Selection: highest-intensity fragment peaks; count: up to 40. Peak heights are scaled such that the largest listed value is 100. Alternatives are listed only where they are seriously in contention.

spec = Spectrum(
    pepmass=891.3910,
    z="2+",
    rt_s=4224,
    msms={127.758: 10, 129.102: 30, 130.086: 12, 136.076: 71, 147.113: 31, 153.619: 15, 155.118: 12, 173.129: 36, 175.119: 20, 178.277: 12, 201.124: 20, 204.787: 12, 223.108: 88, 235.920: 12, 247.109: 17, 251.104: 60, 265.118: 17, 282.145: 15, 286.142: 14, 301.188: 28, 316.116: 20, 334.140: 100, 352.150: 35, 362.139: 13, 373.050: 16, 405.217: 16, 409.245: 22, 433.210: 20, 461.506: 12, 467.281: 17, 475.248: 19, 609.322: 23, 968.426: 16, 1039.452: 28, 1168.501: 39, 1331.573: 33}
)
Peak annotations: 129.102 [y1-H2O] | 130.086 [y1-NH3] | 136.076 [immonium Y] | 147.113 [y1] | 173.129 [int. TV-CO] | 201.124 [int. TV] | 223.108 [a2] | 247.109 [int. YT-H2O] | 251.104 [b2] | 265.118 [int. YT] | 316.116 [int. EAD] | 334.140 [b3-H2O] | 352.150 [b3] | 409.245 [y3] | 433.210 [b4-H2O] | 609.322 [y5] | 968.426 [y8] | 1039.452 [y9] | 1168.501 [y10] | 1331.573 [y11]
Assignment: SYTVYEADEDAEYVK, 99%
Chemical formula: C79H112N16O31; Error: -0.3 ppm; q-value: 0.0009; Observed mass: 1780.767 Da

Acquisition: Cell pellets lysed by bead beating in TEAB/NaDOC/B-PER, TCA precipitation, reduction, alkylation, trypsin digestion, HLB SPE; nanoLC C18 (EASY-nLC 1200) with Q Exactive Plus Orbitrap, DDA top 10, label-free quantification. Recorded for this sample: organism: Clostridium kluyveri-dominated enrichment culture; material: cell pellet; medium: mineral medium. Enzyme used for proteolysis: trypsin. Precursors were fragmented using HCD.